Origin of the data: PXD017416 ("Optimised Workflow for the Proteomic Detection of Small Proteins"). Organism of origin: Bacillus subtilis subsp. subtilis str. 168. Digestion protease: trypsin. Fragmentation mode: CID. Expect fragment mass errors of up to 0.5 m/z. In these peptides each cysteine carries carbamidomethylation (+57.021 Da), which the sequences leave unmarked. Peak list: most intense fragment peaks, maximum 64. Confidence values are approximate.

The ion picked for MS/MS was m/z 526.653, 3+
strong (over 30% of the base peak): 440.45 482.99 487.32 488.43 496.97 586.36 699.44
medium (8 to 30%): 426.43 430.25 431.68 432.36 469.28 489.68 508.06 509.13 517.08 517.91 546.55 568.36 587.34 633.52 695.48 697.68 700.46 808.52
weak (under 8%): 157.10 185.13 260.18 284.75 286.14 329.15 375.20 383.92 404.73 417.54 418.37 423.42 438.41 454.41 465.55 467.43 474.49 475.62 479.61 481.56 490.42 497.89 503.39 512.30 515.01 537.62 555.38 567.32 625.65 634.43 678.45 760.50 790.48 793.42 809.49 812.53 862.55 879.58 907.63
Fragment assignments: 329.15 -> y3 +PGR, 430.25 -> y4 +T, 487.32 -> y5 +G, 586.36 -> y6 +V, 699.44 -> y7 +I, 812.53 -> y8 +I, 512.30 -> y10++ +PN, 633.52 -> y12++ +KN, 697.68 -> y13++ +K, 185.13 -> b2 +AL, 555.38 -> b5 +KKN, 879.58 -> b8 +PNI, 440.45 -> b8++, 496.97 -> b9++ +I, 546.55 -> b10++ +V, 625.65 -> b12++ +GT, 469.28 -> y5-H2O, 568.36 -> y6-H2O, 423.42 -> b4-H2O, 431.68 -> b8-H2O++ or b8-NH3++, 488.43 -> y5 isotope, 587.34 -> y6 isotope, 700.46 -> y7 isotope
Suggested sequence: ALKKNPNIIVGTPGR (confidence 99%)
Modifications: none
Formula: C70H124N22O19
Calculated monoisotopic mass: 1576.9413 Da
Matched intensity: 63%
Bonds covered: 9 of 14
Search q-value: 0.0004
Organism: Bacillus subtilis
Residues whose order the peaks leave open: A1-L2, K4-N5, P6-N7, P13-R15